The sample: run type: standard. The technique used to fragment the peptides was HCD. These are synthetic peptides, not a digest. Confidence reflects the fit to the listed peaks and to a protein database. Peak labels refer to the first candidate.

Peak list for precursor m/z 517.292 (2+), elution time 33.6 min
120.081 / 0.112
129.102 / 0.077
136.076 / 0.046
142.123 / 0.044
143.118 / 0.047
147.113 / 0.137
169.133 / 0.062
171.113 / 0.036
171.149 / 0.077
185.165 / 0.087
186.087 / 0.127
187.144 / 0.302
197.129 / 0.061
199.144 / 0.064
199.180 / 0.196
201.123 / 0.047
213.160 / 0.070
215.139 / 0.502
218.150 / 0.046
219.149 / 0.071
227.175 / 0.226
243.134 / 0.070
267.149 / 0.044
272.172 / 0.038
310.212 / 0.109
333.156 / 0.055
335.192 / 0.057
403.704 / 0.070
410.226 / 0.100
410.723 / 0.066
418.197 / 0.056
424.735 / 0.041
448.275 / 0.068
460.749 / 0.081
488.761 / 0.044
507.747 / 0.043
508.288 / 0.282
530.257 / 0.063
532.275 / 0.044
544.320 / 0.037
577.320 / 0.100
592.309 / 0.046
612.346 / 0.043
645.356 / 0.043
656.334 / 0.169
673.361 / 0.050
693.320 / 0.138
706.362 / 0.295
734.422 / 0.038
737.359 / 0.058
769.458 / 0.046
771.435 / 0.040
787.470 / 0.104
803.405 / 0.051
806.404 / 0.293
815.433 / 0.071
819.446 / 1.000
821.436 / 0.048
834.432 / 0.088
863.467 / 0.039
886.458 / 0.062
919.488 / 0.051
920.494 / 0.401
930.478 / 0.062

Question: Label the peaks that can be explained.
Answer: 129.102 -> y1-H2O, 147.113 -> y1, 187.144 -> a2, 197.129 -> b2-H2O, 201.123 -> internal-LS, 215.139 -> b2, 243.134 -> internal-LE, 310.212 -> b3-H2O, 335.192 -> y3, 410.226 -> y7++, 448.275 -> y4, 460.749 -> y8++, 508.288 -> parent-H2O++, 577.320 -> y5, 706.362 -> y6, 819.446 -> y7, 920.494 -> y8

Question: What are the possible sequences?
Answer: LTLEELSTK
Confidence: 99%

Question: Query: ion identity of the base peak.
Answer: The peak at m/z 819.446 is the ion y7, which here means the last 7 residues (LEELSTK), charge 1+.